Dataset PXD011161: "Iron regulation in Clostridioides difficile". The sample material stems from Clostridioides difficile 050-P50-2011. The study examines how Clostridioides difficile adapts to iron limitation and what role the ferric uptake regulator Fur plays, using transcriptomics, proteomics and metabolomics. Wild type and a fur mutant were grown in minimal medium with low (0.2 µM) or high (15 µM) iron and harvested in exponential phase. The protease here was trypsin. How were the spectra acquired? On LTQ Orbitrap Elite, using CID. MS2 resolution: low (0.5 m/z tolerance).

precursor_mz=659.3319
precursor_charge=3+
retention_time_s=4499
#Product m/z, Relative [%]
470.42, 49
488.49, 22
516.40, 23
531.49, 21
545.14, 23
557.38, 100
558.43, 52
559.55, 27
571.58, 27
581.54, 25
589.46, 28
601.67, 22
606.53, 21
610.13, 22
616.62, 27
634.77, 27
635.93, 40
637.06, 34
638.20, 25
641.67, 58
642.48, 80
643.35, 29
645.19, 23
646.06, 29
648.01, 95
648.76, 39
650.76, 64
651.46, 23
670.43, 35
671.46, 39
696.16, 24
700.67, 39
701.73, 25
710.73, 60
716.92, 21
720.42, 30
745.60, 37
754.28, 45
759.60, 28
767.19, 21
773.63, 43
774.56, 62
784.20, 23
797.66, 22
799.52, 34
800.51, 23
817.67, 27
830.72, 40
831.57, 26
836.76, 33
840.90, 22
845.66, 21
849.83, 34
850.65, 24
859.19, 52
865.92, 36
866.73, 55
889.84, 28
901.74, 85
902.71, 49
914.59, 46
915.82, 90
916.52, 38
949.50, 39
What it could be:
1) FLEDTNDNLDELSPLIK | fairly high, 90%
Modifications: none
Calculated mass: 1974.9786 Da
Error: -2.4 ppm
Matched intensity: 24%
Bonds covered: 10 of 16
Observed mass: 1974.974 Da
Fragment matches:
* 557.38 = y5
* 710.73 = b12(2+)
* 859.19 = b15(2+)
* 470.42 = y4
* 914.59 = y8
* 754.28 = b13(2+)
* 949.50 = b8
* 670.43 = y6
* 799.52 = y7
* 720.42 = b6
* 589.46 = b10(2+)
* 571.58 = y10(2+)
* 606.53 = b5